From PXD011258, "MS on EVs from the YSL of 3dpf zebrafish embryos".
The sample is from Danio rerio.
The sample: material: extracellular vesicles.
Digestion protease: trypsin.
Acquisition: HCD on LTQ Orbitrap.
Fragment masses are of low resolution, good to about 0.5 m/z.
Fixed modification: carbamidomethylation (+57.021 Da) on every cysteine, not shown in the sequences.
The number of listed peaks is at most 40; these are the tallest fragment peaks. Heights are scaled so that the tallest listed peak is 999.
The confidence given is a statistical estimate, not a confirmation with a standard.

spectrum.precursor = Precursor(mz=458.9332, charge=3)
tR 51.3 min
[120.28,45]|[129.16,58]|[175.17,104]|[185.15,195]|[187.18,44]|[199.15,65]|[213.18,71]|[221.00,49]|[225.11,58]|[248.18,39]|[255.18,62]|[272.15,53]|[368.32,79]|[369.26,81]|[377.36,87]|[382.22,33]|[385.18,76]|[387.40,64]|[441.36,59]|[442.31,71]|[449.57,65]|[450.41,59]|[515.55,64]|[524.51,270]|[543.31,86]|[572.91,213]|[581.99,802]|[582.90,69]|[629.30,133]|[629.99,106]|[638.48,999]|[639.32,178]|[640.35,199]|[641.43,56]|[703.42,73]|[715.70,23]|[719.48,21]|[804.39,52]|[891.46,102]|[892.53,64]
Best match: VLDRPGPPTGPLR, probability 99%
Calculated mass: 1373.7779 Da | Protein match: Titin isoform X1 (ttn.1, A0AC58GHJ4) | Species: Danio rerio | Precursor neutral mass: 1373.778 Da | Order taken from the database: P5-G6, P11-L12
Annotated peaks:
[120.28,45] "unknown"|[129.16,58] "unknown"|[175.17,104] "y1"|[185.15,195] "a2"|[187.18,44] "unknown"|[199.15,65] "unknown"|[213.18,71] "b2"|[221.00,49] "unknown"|[225.11,58] "unknown"|[248.18,39] "unknown"|[255.18,62] "unknown"|[272.15,53] "y5(2+)"|[368.32,79] "unknown"|[369.26,81] "y7(2+)"|[377.36,87] "unknown"|[382.22,33] "unknown"|[385.18,76] "y3"|[387.40,64] "unknown"|[441.36,59] "unknown"|[442.31,71] "y4"|[449.57,65] "unknown"|[450.41,59] "unknown"|[515.55,64] "unknown"|[524.51,270] "y10(2+)"|[543.31,86] "y5"|[572.91,213] "y11-18(2+)"|[581.99,802] "y11(2+)"|[582.90,69] "unknown"|[629.30,133] "y12-18(2+)"|[629.99,106] "unknown"|[638.48,999] "y12(2+)"|[639.32,178] "unknown"|[640.35,199] "y6"|[641.43,56] "y6+i"|[703.42,73] "unknown"|[715.70,23] "unknown"|[719.48,21] "unknown"|[804.39,52] "unknown"|[891.46,102] "y9"|[892.53,64] "y9+i"